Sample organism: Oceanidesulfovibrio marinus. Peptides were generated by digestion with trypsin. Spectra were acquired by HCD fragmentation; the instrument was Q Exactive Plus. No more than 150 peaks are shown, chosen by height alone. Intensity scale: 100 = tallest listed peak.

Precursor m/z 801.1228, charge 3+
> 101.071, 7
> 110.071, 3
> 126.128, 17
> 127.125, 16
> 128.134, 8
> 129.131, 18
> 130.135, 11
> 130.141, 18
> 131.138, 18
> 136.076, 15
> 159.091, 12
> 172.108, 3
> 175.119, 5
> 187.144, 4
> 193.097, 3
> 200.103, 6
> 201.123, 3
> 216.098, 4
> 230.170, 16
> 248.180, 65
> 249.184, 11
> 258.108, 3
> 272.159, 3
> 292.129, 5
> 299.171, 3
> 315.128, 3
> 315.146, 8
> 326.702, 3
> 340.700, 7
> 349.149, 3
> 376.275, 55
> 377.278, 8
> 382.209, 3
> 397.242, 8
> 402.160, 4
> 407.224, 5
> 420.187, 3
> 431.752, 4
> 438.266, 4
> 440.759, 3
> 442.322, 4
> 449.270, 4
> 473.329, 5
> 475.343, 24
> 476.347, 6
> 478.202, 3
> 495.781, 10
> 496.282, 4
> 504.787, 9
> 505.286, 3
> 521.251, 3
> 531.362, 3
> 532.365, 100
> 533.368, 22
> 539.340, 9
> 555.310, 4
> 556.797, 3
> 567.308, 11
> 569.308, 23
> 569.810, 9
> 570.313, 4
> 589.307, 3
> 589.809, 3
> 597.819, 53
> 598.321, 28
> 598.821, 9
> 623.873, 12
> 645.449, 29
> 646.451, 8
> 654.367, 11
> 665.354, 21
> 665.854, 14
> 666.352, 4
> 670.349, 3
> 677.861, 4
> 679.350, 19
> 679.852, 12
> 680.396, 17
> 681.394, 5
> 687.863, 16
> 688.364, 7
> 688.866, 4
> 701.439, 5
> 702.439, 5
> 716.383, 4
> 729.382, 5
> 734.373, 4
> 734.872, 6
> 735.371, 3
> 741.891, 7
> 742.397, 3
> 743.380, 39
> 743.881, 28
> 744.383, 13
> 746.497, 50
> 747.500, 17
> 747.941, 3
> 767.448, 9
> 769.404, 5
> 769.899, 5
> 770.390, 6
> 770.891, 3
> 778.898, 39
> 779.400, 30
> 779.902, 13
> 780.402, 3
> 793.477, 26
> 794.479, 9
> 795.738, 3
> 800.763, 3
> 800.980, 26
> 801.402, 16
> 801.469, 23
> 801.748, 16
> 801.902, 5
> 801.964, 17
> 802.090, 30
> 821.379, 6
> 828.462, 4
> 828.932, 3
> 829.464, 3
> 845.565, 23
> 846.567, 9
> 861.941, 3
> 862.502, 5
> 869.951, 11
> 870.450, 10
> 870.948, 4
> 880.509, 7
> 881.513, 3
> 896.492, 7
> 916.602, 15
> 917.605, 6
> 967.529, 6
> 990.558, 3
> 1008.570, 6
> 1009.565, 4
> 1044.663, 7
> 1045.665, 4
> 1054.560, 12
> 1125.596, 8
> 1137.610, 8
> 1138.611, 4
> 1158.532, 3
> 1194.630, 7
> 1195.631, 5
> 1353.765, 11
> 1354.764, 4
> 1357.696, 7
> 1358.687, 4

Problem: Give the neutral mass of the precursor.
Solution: Neutral mass = 3 × (m/z − 1.00728) = 2400.347 Da.

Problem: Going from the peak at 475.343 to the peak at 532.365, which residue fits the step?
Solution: The step is 57.022; glycine (G) has residue mass 57.021 and matches it.

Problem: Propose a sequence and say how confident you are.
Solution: (+229.16)-AHEILSQEGYQAVTLGVK(+229.16)
Est. probability: 99%

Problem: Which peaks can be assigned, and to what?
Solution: imm Q 101.071; imm H 110.071; tag reporter 126.128; tag reporter 127.125; tag reporter 128.134; tag reporter 129.131; tag reporter 130.135; tag reporter 130.141; tag reporter 131.138; imm Y 136.076; int(QA-CO) 172.108; int(QA) 200.103; int(LS) 201.123; int(SQ) 216.098; whole tag 230.170; int(QE) 258.108; int(AVT) 272.159; int(YQ) 292.129; int(QAV) 299.171; int(QEG) 315.128; b4^2+ 340.700; int(GYQ) 349.149; y1 376.275; y1 M+1 377.278; b5^2+ 397.242; int(SQEG) 402.160; int(GYQA) 420.187; b6-H2O^2+ 431.752; b2 438.266; b6^2+ 440.759; y2 475.343; y2 M+1 476.347; b7-H2O^2+ 495.781; b7-H2O^2+ M+1 496.282; b7^2+ 504.787; b7^2+ M+1 505.286; y3 532.365; y3 M+1 533.368; b3 567.308; b8^2+ 569.308; b8^2+ M+1 569.810; b8^2+ M+2 570.313; b9-NH3^2+ 589.307; b9-NH3^2+ M+1 589.809; b9^2+ 597.819; b9^2+ M+1 598.321; b9^2+ M+2 598.821; y10-H2O^2+ 623.873; y4 645.449; y4 M+1 646.451; b10-H2O^2+ 670.349; b10^2+ 679.350; b10^2+ M+1 679.852; b4 680.396; b4 M+1 681.394; b11-H2O^2+ 734.373; b11-NH3^2+ 734.872; b11-NH3^2+ M+1 735.371; b11^2+ 743.380; b11^2+ M+1 743.881; b11^2+ M+2 744.383; y5 746.497; y5 M+1 747.500; b12-H2O^2+ 769.899; b12-NH3^2+ 770.390; b12-NH3^2+ M+1 770.891; b12^2+ 778.898; b12^2+ M+1 779.400; b12^2+ M+2 779.902; b12^2+ M+3 780.402; b5 793.477; b5 M+1 794.479; y6 845.565; y6 M+1 846.567; b6-H2O 862.502; b14-H2O^2+ 869.951; b14-H2O^2+ M+1 870.450; b14-H2O^2+ M+2 870.948; b6 880.509; b6 M+1 881.513; y7 916.602; y7 M+1 917.605; b7-H2O 990.558; b7 1008.570; b7 M+1 1009.565; y8 1044.663; y8 M+1 1045.665; b8 1137.610; b8 M+1 1138.611; b9 1194.630; b9 M+1 1195.631; b10 1357.696

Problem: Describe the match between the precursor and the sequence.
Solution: A theoretical m/z of 801.1212 puts the error at +2.0 ppm.

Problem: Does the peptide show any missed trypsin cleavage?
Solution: Count: 0.

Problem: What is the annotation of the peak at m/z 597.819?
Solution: m/z 597.819 is due to b9^2+, that is, the first 9 residues (AHEILSQEG), charge 2+.